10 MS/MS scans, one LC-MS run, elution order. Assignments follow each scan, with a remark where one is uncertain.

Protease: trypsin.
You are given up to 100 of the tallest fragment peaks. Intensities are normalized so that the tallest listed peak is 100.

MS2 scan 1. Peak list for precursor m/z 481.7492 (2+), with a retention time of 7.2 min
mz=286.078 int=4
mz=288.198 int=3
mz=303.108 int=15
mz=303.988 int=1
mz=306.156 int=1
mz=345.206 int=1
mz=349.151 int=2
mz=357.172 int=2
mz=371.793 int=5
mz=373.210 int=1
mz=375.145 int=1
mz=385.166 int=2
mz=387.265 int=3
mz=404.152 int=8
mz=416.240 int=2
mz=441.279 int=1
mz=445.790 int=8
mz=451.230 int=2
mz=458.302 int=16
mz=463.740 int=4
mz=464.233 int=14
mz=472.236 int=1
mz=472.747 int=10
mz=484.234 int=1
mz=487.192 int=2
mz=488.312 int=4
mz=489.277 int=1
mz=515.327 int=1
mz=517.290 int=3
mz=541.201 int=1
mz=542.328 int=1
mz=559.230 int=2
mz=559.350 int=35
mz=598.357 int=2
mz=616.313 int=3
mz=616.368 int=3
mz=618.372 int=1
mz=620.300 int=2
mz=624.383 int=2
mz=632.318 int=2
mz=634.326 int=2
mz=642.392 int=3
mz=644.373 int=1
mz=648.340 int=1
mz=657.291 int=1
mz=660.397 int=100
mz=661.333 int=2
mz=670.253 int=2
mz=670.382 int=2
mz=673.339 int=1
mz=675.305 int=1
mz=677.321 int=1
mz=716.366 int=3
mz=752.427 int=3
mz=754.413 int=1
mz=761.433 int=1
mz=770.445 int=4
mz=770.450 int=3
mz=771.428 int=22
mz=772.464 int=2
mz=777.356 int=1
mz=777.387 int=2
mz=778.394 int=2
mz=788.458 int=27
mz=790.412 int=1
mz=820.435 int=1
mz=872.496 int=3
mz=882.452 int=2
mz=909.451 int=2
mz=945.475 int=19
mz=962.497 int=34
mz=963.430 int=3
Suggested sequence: (carb)-MQTTAVIR
Confidence in the match: high, 90%
Elemental formula: C39H71N13O13S
Monoisotopic mass: 961.5015 Da
Precursor error: -18.3 ppm
Peak labels:
288.198  y2+
387.265  y3+
458.302  y4+
559.350  y5+
660.397  y6+
788.458  y7+
303.108  b2+
404.152  b3+
675.305  b6+
441.279  y4-NH3+
542.328  y5-NH3+
642.392  y6-H2O+
770.450  y7-H2O+
771.428  y7-NH3+
286.078  b2-NH3+
487.192  b4-H2O+
657.291  b6-H2O+
472.747  parent-H2O++
962.497  parent+

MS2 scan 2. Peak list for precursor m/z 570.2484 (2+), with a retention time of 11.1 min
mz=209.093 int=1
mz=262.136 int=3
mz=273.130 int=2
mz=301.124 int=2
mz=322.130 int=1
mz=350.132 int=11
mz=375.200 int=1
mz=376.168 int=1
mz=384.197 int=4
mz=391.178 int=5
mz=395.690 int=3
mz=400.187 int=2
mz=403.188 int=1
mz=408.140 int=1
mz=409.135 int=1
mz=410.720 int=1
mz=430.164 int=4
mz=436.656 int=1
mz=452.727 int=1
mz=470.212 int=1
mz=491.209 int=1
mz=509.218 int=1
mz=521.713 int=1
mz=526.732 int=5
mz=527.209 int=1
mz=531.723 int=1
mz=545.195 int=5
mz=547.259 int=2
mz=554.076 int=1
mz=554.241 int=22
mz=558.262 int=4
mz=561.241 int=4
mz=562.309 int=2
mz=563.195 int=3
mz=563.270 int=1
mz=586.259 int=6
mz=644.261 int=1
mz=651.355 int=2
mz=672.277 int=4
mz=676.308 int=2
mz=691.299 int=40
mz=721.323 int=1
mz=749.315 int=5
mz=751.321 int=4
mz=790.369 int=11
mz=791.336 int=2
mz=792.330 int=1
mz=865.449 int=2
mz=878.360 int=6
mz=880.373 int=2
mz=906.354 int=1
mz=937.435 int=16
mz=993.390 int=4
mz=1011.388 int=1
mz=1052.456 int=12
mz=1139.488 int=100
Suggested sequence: SDFVHYEDK
Confidence in the match: very high, 99%
Elemental formula: C51H70N12O18
Monoisotopic mass: 1138.4931 Da
Precursor error: -9.5 ppm
Peak labels:
262.136  y2+
391.178  y3+
554.241  y4+
691.299  y5+
790.369  y6+
395.690  y6++
937.435  y7+
1052.456  y8+
526.732  y8++
350.132  b3+
586.259  b5+
749.315  b6+
878.360  b7+
993.390  b8+
558.262  a5+
721.323  a6+
561.241  parent-H2O++
1139.488  parent+
384.197  internal FVH
545.195  internal HYED
547.259  internal FVHY

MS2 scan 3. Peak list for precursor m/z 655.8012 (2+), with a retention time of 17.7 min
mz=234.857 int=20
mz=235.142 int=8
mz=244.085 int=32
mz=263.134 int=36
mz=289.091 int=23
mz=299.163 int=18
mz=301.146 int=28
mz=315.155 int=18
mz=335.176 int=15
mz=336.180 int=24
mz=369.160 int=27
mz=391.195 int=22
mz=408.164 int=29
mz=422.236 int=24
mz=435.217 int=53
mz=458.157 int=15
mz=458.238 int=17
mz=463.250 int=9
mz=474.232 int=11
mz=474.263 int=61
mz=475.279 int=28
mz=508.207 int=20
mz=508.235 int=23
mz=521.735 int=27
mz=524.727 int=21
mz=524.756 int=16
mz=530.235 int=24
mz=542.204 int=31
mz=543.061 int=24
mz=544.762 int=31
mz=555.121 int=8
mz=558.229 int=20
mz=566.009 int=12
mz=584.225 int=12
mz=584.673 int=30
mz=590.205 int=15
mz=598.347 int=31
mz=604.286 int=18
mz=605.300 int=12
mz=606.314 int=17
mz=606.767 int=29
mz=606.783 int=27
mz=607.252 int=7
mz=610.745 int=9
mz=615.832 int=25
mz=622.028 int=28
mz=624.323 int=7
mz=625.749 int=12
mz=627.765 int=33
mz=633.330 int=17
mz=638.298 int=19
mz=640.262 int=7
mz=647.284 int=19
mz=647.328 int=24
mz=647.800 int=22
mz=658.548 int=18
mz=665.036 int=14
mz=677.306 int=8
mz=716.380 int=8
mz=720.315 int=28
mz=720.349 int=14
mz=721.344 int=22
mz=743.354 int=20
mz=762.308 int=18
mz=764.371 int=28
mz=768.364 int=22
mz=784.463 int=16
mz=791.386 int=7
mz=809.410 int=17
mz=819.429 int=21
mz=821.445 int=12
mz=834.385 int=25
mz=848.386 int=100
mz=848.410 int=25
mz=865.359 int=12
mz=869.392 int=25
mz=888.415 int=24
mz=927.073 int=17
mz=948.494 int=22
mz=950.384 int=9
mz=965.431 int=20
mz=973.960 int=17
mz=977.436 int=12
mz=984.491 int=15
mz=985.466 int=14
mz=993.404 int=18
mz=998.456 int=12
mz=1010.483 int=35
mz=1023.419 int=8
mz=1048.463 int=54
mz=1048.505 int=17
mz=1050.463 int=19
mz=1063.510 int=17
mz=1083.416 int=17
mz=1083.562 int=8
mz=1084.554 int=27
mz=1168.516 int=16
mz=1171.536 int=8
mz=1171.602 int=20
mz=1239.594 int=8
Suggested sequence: YVAEGAN(deam)MPTTR
Confidence in the match: high, 95%
Elemental formula: C55H87N15O20S
Monoisotopic mass: 1309.5973 Da
Precursor error: -7.2 ppm
Peak labels:
474.263  y4+
605.300  y5+
720.349  y6+
791.386  y7+
848.386  y8+
977.436  y9+
1048.463  y10+
524.727  y10++
263.134  b2+
235.142  a2+
647.284  parent-NH3++

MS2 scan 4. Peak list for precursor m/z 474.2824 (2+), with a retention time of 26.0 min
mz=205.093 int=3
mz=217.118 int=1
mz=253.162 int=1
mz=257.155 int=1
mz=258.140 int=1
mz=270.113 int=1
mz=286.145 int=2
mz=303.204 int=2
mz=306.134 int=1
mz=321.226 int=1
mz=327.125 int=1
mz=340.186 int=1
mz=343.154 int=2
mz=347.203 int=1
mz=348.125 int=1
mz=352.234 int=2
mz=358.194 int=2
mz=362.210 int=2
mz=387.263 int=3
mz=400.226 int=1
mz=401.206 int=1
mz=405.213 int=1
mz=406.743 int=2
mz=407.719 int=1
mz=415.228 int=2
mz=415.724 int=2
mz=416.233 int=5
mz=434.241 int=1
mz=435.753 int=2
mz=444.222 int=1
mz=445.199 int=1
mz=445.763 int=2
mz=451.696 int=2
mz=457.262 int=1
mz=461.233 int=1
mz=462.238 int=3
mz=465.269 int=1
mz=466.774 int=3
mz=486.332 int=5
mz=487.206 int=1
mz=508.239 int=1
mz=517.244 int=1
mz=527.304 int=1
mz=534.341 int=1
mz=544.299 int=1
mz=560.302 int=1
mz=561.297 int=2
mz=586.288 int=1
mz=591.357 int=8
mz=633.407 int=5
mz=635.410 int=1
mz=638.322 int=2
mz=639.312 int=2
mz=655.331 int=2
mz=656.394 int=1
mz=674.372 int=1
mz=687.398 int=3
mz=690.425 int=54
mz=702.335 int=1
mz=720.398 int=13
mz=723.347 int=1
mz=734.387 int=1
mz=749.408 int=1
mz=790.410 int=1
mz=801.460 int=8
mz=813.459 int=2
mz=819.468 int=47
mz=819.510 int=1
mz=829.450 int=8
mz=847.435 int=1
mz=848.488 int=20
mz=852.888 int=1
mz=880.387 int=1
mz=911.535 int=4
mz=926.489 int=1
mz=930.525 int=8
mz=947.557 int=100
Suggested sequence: no confident match

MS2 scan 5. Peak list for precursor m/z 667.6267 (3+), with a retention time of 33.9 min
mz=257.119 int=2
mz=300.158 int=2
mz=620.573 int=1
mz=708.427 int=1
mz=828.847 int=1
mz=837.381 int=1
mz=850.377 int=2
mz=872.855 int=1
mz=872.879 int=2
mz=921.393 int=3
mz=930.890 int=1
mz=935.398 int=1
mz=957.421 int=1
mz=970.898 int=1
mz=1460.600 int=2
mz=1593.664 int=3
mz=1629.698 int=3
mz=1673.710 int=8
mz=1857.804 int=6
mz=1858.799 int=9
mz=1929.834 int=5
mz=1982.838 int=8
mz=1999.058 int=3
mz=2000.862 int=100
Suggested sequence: AANAGGVATSALEMSQNSQR and a calcium ion in place of two protons (+37.947 Da), position not fixed by the fragments
Confidence in the match: low, 40%
Alternatives: another sequence or form, low, 60%
Peak labels:
850.377  y7+
1460.600  y13+
1673.710  y16+
872.879  y17++
1858.799  y18+
1929.834  y19+
257.119  b3+
828.847  y16-NH3++
921.393  y18-NH3++
1593.664  b17-H2O+
2000.862  parent+

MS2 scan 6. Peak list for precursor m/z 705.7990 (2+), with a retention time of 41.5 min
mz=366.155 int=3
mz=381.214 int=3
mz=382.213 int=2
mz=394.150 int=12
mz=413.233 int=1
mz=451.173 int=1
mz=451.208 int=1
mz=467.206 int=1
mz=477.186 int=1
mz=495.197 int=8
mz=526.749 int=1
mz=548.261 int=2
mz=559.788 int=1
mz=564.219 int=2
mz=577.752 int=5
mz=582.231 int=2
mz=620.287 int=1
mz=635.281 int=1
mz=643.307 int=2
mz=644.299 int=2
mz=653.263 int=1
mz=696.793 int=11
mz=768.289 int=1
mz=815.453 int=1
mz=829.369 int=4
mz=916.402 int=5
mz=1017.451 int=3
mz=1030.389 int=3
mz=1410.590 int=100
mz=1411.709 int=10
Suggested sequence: C(pyrocam)IHTSADFDYAK
Confidence in the match: moderate, 75%
Alternatives: another sequence or form, very low, 25%
Peak labels:
381.214  y3+
643.307  y5+
829.369  y7+
916.402  y8+
1017.451  y9+
577.752  y10++
394.150  b3+
495.197  b4+
582.231  b5+
653.263  b6+
768.289  b7+
1030.389  b9+
477.186  b4-H2O+
564.219  b5-H2O+
366.155  a3+
467.206  a4+
696.793  parent-H2O++
1410.590  parent+

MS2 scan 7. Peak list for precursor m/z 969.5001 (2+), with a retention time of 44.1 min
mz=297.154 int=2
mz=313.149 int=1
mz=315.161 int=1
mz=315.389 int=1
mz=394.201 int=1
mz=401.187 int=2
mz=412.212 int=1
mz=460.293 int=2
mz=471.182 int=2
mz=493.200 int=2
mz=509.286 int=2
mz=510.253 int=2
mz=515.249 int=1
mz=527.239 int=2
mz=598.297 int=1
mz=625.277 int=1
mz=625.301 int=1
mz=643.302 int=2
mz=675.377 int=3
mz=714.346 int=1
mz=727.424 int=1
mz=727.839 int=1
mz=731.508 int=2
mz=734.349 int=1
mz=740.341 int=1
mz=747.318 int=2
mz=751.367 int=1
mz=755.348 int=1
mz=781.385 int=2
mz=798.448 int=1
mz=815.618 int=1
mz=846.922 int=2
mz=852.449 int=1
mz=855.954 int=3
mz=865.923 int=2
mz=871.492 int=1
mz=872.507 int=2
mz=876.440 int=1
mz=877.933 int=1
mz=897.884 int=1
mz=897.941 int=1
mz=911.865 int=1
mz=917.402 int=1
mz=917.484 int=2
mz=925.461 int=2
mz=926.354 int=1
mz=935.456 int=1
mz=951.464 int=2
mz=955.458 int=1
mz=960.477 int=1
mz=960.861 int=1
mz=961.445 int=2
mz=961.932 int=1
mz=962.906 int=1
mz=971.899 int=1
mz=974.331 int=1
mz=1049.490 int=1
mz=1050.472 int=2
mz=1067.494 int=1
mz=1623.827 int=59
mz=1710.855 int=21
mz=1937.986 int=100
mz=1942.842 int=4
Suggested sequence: GAVSPPGGDISEPVSQATLR
Confidence in the match: moderate, 80%
Alternatives: another sequence or form, very low, 20%
Peak labels:
460.293  y4+
675.377  y6+
871.492  y8+
1623.827  y16+
1710.855  y17+
315.161  b4+
412.212  b5+
1067.494  b12+
846.922  y17-H2O++
297.154  b4-H2O+
394.201  b5-H2O+
1049.490  b12-H2O+
960.477  parent-H2O++
1937.986  parent+

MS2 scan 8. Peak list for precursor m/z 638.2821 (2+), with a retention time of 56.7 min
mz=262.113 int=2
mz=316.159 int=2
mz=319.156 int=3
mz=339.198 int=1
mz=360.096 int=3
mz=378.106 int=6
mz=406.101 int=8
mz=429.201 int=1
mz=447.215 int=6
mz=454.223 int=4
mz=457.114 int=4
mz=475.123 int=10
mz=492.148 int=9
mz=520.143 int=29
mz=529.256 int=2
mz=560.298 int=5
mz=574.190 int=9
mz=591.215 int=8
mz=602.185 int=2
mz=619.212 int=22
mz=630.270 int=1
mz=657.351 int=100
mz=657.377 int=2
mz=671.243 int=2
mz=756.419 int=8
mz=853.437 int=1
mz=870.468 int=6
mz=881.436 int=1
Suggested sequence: C(pyrocam)DFNVPLQDGK
Confidence in the match: moderate, 70%
Alternatives: another sequence or form, very low, 30%
Peak labels:
319.156  y3+
447.215  y4+
560.298  y5+
657.351  y6+
756.419  y7+
870.468  y8+
406.101  b3+
520.143  b4+
619.212  b5+
429.201  y4-H2O+
853.437  y8-NH3+
602.185  b5-NH3+
378.106  a3+
492.148  a4+
591.215  a5+
339.198  internal PLQ
454.223  internal PLQD

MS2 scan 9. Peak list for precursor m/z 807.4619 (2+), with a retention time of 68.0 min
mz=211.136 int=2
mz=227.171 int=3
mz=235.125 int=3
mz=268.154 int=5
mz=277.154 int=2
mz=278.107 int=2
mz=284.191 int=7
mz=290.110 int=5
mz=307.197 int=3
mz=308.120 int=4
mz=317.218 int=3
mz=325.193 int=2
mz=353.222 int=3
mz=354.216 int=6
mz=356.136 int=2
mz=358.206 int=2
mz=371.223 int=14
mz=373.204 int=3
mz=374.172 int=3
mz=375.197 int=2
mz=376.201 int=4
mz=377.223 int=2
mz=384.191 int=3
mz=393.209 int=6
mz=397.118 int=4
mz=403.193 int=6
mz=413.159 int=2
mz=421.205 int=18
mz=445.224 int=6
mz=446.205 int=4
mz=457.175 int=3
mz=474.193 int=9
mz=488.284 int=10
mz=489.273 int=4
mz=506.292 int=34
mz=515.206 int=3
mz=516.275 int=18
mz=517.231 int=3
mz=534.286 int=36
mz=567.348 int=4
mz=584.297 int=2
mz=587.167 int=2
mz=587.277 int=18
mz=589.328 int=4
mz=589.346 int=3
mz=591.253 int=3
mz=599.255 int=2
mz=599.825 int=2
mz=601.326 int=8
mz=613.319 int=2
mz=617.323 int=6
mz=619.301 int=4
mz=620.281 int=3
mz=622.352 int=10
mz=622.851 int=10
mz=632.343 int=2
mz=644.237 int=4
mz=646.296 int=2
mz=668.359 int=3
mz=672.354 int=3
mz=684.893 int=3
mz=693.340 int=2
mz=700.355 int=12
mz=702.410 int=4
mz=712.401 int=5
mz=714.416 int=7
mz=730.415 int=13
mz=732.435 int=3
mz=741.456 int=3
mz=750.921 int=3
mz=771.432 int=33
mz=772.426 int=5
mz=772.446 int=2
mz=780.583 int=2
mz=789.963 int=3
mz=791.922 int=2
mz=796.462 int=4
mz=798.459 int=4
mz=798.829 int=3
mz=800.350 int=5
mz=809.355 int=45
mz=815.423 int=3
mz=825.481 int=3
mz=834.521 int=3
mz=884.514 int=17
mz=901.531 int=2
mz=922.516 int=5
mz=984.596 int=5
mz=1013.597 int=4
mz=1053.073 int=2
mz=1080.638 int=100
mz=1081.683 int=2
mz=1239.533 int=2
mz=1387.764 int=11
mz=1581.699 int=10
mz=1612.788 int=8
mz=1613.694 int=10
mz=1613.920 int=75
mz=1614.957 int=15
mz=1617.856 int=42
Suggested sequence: LIGSYPVIGIRPTID
Confidence in the match: very high, 99%
Elemental formula: C75H124N18O21
Monoisotopic mass: 1612.9188 Da
Precursor error: -5.9 ppm
Peak labels:
445.224  y4+
601.326  y5+
714.416  y6+
771.432  y7+
884.514  y8+
1080.638  y10+
622.352  y11++
1387.764  y13+
750.921  y14++
227.171  b2+
284.191  b3+
371.223  b4+
534.286  b5+
730.415  b7+
1013.597  b10+
584.297  y5-NH3+
377.223  y7-H2O++
353.222  b4-H2O+
516.275  b5-H2O+
613.319  b6-H2O+
712.401  b7-H2O+
825.481  b8-H2O+
732.435  b14-NH3++
506.292  a5+
702.410  a7+
798.459  parent-H2O++
1613.920  parent+
290.110  internal GSY-H2O
308.120  internal GSY
421.205  internal IGSY
622.851  y11++ isotope

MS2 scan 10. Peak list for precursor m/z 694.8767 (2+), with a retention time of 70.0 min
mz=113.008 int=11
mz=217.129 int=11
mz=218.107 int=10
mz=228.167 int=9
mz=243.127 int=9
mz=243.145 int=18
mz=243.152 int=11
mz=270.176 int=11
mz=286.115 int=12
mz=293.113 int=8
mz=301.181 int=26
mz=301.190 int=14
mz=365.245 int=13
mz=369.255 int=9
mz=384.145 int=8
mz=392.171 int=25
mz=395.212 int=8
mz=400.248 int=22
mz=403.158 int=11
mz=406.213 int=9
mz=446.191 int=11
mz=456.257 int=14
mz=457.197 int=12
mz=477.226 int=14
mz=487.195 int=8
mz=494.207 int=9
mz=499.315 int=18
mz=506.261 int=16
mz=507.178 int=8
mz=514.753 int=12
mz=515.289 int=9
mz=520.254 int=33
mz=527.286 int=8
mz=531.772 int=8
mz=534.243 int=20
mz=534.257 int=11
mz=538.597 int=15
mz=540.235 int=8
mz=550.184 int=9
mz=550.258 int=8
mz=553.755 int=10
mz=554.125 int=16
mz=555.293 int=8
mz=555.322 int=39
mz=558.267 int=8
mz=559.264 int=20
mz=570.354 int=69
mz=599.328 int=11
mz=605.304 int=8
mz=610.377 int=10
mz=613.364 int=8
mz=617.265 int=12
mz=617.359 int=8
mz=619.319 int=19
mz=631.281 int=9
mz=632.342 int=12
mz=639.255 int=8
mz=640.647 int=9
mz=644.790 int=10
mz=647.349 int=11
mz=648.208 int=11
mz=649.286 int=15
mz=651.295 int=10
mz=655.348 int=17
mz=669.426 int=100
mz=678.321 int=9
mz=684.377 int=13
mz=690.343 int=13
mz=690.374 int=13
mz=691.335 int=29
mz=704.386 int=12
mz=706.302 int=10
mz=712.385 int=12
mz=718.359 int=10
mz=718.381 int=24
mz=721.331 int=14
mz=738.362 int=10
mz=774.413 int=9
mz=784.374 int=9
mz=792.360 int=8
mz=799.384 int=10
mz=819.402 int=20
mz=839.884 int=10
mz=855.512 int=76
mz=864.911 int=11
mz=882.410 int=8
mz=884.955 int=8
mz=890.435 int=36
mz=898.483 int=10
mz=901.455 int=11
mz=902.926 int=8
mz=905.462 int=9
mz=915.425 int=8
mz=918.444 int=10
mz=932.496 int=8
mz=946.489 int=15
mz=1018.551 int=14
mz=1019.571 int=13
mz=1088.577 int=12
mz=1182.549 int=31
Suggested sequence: GALEYWVAVVKPG
Confidence in the match: very high, 99%
Elemental formula: C67H101N15O17
Monoisotopic mass: 1387.7500 Da
Precursor error: -8.0 ppm
Peak labels:
301.190  y3+
400.248  y4+
499.315  y5+
570.354  y6+
669.426  y7+
855.512  y8+
534.257  b5+
819.402  b7+
890.435  b8+
1088.577  b10+
506.261  a5+
456.257  internal WVAV
520.254  internal YWVA